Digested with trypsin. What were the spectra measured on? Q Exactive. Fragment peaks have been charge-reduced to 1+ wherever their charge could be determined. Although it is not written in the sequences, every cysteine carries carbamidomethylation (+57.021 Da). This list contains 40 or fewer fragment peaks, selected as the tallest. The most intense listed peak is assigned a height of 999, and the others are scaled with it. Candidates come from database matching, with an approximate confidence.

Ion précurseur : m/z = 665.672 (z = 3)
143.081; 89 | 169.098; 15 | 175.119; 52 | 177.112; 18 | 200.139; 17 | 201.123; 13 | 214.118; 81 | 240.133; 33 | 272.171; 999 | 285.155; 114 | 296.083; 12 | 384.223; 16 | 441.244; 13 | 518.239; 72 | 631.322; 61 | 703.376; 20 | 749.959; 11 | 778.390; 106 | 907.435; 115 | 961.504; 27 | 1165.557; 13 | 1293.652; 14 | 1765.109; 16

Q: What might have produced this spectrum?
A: {"AAAAVGYVGAGTVEFIMDPR": 0.99}

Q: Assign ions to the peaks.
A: y1 at 175.119; y2 at 272.171; y4 at 518.239; y5 at 631.322; y6 at 778.390; y7 at 907.435; b2 at 143.081; b3 at 214.118; b4 at 285.155; b5 at 384.223; b6 at 441.244; b8 at 703.376; int TV at 201.123

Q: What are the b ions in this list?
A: b2, b3, b4, b5, b6 and b8.

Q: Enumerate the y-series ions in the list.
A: y1, y2, y4, y5, y6 and y7.